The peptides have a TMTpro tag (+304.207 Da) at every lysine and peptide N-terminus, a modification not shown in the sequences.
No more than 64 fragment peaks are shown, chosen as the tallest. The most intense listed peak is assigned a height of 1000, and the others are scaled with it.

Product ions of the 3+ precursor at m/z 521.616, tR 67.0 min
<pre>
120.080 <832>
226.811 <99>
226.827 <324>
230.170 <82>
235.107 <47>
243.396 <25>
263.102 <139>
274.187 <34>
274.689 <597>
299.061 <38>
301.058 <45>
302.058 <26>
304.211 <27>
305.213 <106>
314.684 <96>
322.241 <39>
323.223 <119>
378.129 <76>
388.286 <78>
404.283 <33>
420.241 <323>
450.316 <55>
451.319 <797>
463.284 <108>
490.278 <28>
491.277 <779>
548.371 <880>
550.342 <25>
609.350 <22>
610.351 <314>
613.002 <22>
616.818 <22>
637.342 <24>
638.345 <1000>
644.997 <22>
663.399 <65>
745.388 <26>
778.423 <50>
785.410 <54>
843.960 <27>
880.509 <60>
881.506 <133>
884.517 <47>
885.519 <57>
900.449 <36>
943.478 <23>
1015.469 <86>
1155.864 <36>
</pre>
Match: DAFFDDPK
P(correct): 99%
Elemental formula: C60[13C]14H109N11[15N]4O21
Calculated monoisotopic mass: 1561.8274 Da
Intensity explained: 79%
Backbone bonds with an ion: 7 of 7
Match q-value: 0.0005
Residues the ladder does not order: none
Ion assignments:
- b3, 638.345
- y2, 548.371
- Imm-F, 120.080
- y1, 451.319
- b2, 491.277
- y2++, 274.689
- b1, 420.241
- a3, 610.351
- internal FD, 263.102
- a2, 463.284
- intact tag, 305.213
- b6, 1015.469
- internal FDD, 378.129
- y3, 663.399
- b4, 785.410
- y4, 778.423
- internal FD-CO, 235.107
- b5, 900.449

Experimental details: Digested with trypsin. Instrument for these spectra: Orbitrap Fusion Lumos.